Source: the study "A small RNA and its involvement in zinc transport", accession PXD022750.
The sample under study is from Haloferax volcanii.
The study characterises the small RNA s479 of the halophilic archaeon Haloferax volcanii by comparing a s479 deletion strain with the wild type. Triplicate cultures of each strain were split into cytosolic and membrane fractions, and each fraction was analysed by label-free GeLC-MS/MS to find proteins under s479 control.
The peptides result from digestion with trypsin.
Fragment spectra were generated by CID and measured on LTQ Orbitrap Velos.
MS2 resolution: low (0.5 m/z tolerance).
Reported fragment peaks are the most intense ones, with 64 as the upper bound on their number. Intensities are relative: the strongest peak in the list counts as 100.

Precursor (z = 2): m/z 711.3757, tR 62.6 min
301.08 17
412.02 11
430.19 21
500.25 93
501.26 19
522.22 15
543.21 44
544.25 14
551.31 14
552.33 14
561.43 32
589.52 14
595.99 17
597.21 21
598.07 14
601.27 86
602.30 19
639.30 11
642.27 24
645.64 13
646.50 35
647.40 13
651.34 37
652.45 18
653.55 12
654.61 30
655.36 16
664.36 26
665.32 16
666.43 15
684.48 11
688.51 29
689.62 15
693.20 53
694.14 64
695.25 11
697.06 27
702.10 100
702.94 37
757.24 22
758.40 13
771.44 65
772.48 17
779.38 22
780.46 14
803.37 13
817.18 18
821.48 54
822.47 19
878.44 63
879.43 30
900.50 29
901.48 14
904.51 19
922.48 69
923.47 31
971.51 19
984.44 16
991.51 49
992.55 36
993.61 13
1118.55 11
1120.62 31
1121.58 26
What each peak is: 500.25 = y4, 501.26 = y4+i, 522.22 = b5, 601.27 = y5, 602.30 = y5+i, 651.34 = b6, 652.45 = b6+i, 702.10 = p-18^2, 771.44 = y7, 772.48 = y7+i, 803.37 = b8-18, 821.48 = b8, 822.47 = b8+i, 900.50 = y8, 901.48 = y8+i, 904.51 = b9-18, 922.48 = b9, 923.47 = b9+i, 971.51 = y9, 1118.55 = y10
Potential peptides:
#1 GFVFAEGLTPVER, 0.99
Modifications: none
Elemental formula: C66H100N16O19
Monoisotopic mass: 1420.7351 Da
Error: +1.3 ppm
Share of listed intensity explained: 42%
Backbone bonds with an ion: 6 of 12
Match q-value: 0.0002
Order not shown by the fragments: G1-V3, G7-L8, P10-R13